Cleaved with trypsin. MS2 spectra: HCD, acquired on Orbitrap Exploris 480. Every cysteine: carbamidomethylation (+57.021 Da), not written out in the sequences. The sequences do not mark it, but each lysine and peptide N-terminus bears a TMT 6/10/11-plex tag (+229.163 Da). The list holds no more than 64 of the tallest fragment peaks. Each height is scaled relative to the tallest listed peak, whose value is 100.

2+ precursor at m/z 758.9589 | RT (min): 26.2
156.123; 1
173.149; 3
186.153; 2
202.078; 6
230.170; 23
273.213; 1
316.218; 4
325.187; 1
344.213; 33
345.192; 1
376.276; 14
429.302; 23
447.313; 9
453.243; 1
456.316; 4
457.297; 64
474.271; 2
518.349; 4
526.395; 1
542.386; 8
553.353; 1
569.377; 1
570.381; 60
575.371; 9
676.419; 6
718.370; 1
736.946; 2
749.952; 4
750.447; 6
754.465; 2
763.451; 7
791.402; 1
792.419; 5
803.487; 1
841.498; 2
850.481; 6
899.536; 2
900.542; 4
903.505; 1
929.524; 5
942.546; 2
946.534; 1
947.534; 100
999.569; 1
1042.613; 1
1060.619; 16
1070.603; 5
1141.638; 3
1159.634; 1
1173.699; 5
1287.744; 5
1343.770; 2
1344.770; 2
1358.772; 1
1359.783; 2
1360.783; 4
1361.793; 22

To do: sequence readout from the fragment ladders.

With a charge of 2+, the precursor at m/z 758.9589 amounts to 1515.903 Da as a neutral molecule.

We read the y series from the C-terminus, starting from water plus a proton (19.018):
y1 376.276: +357.258 = K(+229.16)
y2 447.313: +71.037 = A
y3 518.349: +71.036 = A
y4 575.371: +57.022 = G
y5 676.419: +101.048 = T
y6 763.451: +87.032 = S
y7 850.481: +87.030 = S
y8 947.534: +97.053 = P
y9 1060.619: +113.085 = L/I
y10 1173.699: +113.080 = L/I
Remaining mass between the last y ion and MH+: 343.21 = N with the terminal +229.16

The b-ion series, read from the N-terminus, with a start of 1.007 (one proton):
b1 344.213: +343.206 = N with the terminal +229.16
b2 457.297: +113.084 = L/I
b3 570.381: +113.084 = L/I
b5 754.465: +184.084 = possibly P + S (order not shown)
b6 841.498: +87.033 = S
b7 942.546: +101.048 = T
b8 999.569: +57.023 = G
b9 1070.603: +71.034 = A
b10 1141.638: +71.035 = A
The whole peptide (MH+ - H2O) lies 357.26 above the last b ion, matching K(+229.16)

Calculated mass 1515.903 Da; matched peptide NIIPSSTGAAK. Note that the steps do not separate L from I.

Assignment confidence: almost certain
Assignments: 376.276 y1; 447.313 y2; 518.349 y3; 575.371 y4; 676.419 y5; 763.451 y6; 850.481 y7; 947.534 y8; 474.271 y8^2+; 1060.619 y9; 1173.699 y10; 344.213 b1; 457.297 b2; 570.381 b3; 754.465 b5; 841.498 b6; 942.546 b7; 999.569 b8; 1070.603 b9; 1141.638 b10; 929.524 y8-H2O; 1042.613 y9-H2O; 553.353 b3-NH3; 316.218 a1; 429.302 a2; 542.386 a3; 749.952 p-H2O^2+; 750.447 p-NH3^2+; 230.170 cleaved tag